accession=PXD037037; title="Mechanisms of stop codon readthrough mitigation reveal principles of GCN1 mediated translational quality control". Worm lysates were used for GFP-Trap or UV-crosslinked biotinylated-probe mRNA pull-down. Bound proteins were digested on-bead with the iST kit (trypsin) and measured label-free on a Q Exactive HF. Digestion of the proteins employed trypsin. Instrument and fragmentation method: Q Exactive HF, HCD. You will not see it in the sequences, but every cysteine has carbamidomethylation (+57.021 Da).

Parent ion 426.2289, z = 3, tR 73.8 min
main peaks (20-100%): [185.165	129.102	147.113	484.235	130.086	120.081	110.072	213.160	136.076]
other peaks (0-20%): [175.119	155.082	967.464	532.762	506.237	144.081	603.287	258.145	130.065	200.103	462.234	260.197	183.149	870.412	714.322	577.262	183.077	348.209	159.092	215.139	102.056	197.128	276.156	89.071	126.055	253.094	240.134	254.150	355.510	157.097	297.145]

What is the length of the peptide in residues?
11 residues.

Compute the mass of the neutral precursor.
Computed: 1275.665 Da. Method: (m/z − 1.00728) × 3.

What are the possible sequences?
1. IVPPGVHDWEK [very high, 99%]

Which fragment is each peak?
102.06: imm. E
110.07: imm. H
129.10: y1-H2O
130.09: y1-NH3
147.11: y1
155.08: internal PG
157.10: internal GV
159.09: imm. W
185.17: a2
197.13: internal VP
213.16: b2
253.09: internal HD
254.15: internal PGV
258.15: y2-H2O
276.16: y2
355.51: y9 3+
462.23: y3
484.24: y8 2+
506.24: internal PGVHD
532.76: y9 2+
577.26: y4
603.29: internal PPGVHD
714.32: y5
870.41: y7
967.46: y8